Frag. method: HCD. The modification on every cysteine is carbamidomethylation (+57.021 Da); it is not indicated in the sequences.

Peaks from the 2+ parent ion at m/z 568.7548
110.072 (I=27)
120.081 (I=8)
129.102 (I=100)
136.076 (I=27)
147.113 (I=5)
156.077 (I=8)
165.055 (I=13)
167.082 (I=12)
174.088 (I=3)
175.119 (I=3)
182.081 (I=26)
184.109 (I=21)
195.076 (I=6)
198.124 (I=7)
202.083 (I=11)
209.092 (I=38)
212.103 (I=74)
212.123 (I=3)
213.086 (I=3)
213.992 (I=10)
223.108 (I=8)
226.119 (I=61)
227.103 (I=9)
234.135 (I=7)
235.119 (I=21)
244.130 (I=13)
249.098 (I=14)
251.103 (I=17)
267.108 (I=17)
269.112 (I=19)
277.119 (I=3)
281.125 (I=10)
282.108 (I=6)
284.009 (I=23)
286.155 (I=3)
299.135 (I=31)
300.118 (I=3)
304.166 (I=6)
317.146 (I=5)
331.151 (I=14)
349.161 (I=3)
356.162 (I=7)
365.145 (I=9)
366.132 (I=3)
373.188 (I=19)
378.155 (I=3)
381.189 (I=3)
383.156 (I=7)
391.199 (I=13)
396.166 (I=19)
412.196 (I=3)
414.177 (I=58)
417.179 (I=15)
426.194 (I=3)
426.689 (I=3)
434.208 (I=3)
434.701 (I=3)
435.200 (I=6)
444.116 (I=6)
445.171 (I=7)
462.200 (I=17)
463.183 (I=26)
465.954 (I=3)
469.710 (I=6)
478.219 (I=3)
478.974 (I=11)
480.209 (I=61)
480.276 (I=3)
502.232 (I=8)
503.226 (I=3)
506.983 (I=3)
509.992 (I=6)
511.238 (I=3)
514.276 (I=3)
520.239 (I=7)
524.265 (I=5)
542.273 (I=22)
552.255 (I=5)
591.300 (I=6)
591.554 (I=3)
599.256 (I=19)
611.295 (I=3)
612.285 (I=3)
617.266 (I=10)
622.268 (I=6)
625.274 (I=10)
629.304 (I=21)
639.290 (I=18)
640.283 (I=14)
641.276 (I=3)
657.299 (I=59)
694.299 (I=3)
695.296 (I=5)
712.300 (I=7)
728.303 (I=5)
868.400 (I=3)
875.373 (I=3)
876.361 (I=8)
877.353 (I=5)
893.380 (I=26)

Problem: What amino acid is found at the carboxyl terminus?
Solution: That is tyrosine (Y).

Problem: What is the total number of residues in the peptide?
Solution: Peptide length = 9 residues.

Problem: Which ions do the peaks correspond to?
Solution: 182.081 (y1 +Y); 269.112 (y2 +S); 383.156 (y3 +N); 480.209 (y4 +P); 617.266 (y5 +H); 893.380 (y7 +FE); 511.238 (y8++ +K); 244.130 (b2 +DK); 391.199 (b3 +F); 520.239 (b4 +E); 657.299 (b5 +H); 868.400 (b7 +PN); 434.701 (b7++); 478.219 (b8++ +S); 251.103 (y2-H2O); 365.145 (y3-H2O); 366.132 (y3-NH3); 462.200 (y4-H2O); 463.183 (y4-NH3); 599.256 (y5-H2O); 728.303 (y6-H2O); 875.373 (y7-H2O); 876.361 (y7-NH3); 226.119 (b2-H2O); 227.103 (b2-NH3); 373.188 (b3-H2O); 502.232 (b4-H2O); 639.290 (b5-H2O); 426.194 (b7-NH3++); 469.710 (b8-NH3++); 629.304 (a5); 174.088 (int. NS-CO); 184.109 (int. PN-CO); 202.083 (int. NS); 212.103 (int. PN); 235.119 (int. HP); 249.098 (int. EH-H2O); 267.108 (int. EH); 277.119 (int. FE); 281.125 (int. PNS-H2O); 299.135 (int. PNS); 349.161 (int. HPN); 396.166 (int. FEH-H2O); 414.177 (int. FEH); 542.273 (int. KFEH); 110.072 (immonium H); 120.081 (immonium F); 136.076 (immonium Y)

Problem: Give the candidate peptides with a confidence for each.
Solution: {"DKFEHPNSY": 0.99}

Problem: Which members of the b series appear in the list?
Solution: b2, b3, b4, b5, b7 and b8.